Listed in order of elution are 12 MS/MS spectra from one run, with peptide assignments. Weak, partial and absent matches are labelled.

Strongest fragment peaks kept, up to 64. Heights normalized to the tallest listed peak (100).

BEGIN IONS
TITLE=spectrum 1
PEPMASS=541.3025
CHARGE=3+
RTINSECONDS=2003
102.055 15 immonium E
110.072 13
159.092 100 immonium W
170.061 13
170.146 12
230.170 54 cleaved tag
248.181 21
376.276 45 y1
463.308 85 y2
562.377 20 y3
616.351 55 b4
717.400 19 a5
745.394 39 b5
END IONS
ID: [TMT6plex]-VTGEEWQVSK[TMT6plex] isolated at M+1, probability 0.99
From protein: Major vault protein (mvp, Q6P3L0)
Protein positions: 195-204
Protein's organism: Danio rerio

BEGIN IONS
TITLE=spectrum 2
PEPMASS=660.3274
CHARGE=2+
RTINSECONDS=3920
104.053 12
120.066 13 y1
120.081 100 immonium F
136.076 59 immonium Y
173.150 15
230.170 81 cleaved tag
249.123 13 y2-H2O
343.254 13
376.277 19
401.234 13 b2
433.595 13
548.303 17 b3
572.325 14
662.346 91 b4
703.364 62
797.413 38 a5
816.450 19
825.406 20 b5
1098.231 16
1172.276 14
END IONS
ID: [TMT6plex]-GNFNYVEFT, probability 0.90

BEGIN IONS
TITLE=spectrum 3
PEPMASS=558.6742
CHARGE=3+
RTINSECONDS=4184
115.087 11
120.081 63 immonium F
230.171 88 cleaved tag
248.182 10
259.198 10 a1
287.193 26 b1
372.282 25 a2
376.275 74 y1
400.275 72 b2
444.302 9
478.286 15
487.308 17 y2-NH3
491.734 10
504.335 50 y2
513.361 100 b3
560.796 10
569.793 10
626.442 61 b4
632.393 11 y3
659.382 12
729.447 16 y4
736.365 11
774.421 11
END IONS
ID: [TMT6plex]-GILLFGNPQQK[TMT6plex] isolated at M+1, probability 0.99
From protein: Very long-chain specific acyl-CoA dehydrogenase, mitochondrial (acadvl, A0AB32TU96)
Protein positions: 193-203
Protein's organism: Danio rerio

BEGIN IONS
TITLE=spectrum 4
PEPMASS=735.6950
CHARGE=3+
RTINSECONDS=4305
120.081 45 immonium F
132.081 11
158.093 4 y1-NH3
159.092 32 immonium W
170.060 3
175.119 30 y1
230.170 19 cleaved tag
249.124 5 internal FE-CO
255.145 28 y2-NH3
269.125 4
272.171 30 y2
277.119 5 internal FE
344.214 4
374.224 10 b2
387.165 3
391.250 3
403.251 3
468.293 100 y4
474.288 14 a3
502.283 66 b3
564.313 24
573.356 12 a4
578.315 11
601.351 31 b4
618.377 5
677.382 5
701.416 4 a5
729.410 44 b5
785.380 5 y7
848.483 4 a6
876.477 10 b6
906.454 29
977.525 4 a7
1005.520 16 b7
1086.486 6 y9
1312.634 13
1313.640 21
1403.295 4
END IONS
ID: [TMT6plex]-SGQVQFELWDSDDPVPR isolated at M+1, probability 0.99
From protein: Glyoxylate reductase/hydroxypyruvate reductase (grhprb, F1QYH7)
Protein positions: 49-65
Protein's organism: Danio rerio

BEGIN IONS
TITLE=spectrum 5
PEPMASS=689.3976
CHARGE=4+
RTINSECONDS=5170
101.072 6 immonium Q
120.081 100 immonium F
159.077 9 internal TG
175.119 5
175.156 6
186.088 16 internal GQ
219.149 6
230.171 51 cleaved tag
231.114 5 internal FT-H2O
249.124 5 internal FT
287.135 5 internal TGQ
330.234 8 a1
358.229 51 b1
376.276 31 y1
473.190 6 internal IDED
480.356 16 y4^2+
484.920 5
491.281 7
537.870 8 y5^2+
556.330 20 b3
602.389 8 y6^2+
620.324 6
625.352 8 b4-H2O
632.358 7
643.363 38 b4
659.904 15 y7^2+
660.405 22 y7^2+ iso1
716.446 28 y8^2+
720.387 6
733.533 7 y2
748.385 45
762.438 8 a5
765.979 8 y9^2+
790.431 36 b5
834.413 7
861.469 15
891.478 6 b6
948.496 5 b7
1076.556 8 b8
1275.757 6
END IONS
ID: [TMT6plex]-QPTSFTGQFVIDEDILK[TMT6plex]K[TMT6plex] isolated at M+1, probability 0.99
From protein: Hydroxysteroid dehydrogenase-like protein 2 (hsdl2, Q6P5L8)
Protein positions: 234-251
Protein's organism: Danio rerio

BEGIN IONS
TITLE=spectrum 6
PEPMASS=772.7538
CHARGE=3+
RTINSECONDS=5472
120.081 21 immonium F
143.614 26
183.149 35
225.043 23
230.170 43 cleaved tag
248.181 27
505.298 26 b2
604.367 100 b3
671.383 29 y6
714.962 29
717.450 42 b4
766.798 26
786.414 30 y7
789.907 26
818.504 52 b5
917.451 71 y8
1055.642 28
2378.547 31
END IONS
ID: [TMT6plex]-FQVITPLGSQVMDATNPIR, probability 0.90
From protein: Apolipoprotein A-Ib (apoa1b, A0A0R4IKF0)
Protein positions: 81-99
Protein's organism: Danio rerio

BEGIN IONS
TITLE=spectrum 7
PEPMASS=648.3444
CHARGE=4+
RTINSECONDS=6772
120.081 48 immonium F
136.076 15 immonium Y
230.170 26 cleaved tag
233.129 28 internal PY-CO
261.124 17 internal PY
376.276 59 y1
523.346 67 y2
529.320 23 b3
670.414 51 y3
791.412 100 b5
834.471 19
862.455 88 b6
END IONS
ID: [TMT6plex]-GIEFDAVAVNEEGVPYFFK[TMT6plex] isolated at M+1, probability 0.90
From protein: Hemopexin (hpx, Q6PHG2)
Protein positions: 53-71
Protein's organism: Danio rerio

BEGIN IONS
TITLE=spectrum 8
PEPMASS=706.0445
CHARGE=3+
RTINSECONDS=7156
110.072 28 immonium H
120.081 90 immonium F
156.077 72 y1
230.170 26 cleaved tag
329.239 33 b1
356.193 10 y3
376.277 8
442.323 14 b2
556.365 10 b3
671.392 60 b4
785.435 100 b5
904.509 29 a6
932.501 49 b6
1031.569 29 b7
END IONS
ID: [TMT6plex]-VINDNFVIVEGLMSTVH, probability 0.99
From protein: Glyceraldehyde-3-phosphate dehydrogenase (gapdh, Q5XJ10)
Protein positions: 161-177
Protein's organism: Danio rerio

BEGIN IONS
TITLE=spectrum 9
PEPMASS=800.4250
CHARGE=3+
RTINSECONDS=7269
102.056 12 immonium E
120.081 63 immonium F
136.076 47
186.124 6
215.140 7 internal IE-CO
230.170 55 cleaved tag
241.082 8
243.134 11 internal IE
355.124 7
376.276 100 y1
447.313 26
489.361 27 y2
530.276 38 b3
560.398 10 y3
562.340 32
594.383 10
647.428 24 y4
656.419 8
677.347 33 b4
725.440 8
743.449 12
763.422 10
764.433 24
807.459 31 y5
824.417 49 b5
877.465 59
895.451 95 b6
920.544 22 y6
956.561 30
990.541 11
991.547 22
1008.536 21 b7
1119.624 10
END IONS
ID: [TMT6plex]-ANDFFAIEENVIC[Carbamidomethyl]SALK[TMT6plex], probability 0.99
From protein: Complement C3a, tandem duplicate 3 (c3a.3, F1QX13)
Protein positions: 1080-1096
Protein's organism: Danio rerio

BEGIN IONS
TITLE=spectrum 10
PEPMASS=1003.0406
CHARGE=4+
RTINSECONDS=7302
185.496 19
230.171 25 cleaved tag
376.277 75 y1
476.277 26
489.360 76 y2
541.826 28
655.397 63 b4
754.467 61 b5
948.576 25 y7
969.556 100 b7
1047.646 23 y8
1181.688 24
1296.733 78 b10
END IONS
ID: [TMT6plex]-LTPNVTNIVDIATAAYEGGADGVTATNTVSGLMALK[TMT6plex] isolated at M+2, probability 0.90
From protein: Dihydropyrimidine dehydrogenase [NADP(+)] (dpyd, Q6NYG8)
Protein positions: 710-745
Protein's organism: Danio rerio

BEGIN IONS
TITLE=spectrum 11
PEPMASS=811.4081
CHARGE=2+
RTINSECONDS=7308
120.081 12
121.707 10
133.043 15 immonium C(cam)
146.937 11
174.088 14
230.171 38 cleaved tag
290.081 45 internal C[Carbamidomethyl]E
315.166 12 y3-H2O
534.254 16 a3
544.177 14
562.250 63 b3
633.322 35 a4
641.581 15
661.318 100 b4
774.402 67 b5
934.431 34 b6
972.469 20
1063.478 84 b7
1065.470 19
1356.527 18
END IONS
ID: [TMT6plex]-DGC[Carbamidomethyl]VLC[Carbamidomethyl]ELINSL, probability 0.85; or another sequence or form, probability 0.15
From protein: Transgelin (tagln, A0A8M9QHD6)
Protein positions: 65-76
Protein's organism: Danio rerio

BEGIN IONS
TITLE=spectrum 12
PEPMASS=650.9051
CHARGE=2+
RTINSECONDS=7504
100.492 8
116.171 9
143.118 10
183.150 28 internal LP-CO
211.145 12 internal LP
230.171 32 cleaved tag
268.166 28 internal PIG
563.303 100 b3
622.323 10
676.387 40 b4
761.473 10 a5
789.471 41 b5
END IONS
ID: [TMT6plex]-FADILPIGLL, probability 0.80; or another sequence or form, probability 0.20

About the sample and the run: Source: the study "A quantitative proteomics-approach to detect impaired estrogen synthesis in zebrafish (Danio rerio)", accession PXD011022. The sample analysed here came from Danio rerio. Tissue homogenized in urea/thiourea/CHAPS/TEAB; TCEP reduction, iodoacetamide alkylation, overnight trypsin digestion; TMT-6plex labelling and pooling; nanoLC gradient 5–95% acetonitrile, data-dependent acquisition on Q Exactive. Conditions of this sample: material: liver; time: 21 days exposure. Enzymatic digestion was performed using trypsin. Run on Q Exactive.